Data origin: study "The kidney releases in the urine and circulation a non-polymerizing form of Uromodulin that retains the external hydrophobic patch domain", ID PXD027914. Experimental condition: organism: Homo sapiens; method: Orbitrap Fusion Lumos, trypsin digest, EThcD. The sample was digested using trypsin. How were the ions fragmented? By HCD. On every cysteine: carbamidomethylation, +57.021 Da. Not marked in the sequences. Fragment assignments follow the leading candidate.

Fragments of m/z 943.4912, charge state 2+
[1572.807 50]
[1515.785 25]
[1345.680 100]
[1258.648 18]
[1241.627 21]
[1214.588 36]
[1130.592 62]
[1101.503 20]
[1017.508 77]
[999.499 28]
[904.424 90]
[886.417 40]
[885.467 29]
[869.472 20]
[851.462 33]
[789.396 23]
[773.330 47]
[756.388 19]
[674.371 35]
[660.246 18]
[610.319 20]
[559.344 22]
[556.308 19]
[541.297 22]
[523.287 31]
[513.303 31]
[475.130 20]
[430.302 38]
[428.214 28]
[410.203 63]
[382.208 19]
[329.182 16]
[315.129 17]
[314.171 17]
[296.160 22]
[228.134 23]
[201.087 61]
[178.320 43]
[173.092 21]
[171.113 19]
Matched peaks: y4 at 430.302 | y5 +E at 559.344 | y6 +D at 674.371 | y7 +D at 789.396 | y8 +D at 904.424 | y9 +I at 1017.508 | y10 +L at 1130.592 | y11 +Q at 1258.648 | y12 +S at 1345.680 | y14 +GL at 1515.785 | y15 +G at 1572.807 | b2 +EA at 201.087 | b3 +L at 314.171 | b5 +GG at 428.214 | b6 +L at 541.297 | b8 +SQ at 756.388 | b9 +L at 869.472 | y8-H2O at 886.417 | y9-H2O at 999.499 | y11-NH3 at 1241.627 | b3-H2O at 296.160 | b5-H2O at 410.203 | b6-H2O at 523.287 | b7-H2O at 610.319 | b9-H2O at 851.462 | a2 at 173.092 | a6 at 513.303 | int(LG) at 171.113 | int(LGG) at 228.134 | int(LSQ) at 329.182 | int(DDDE) at 475.130
Likeliest peptide: EALGGLSQLIDDDEKGLI
ID confidence: 0.99
Modified residues: none; Formula: C81H136N20O31; Precursor mass error: -0.1 ppm; Neutral mass: 1884.968 Da; Residues the ladder does not order: E1-A2, K15-I18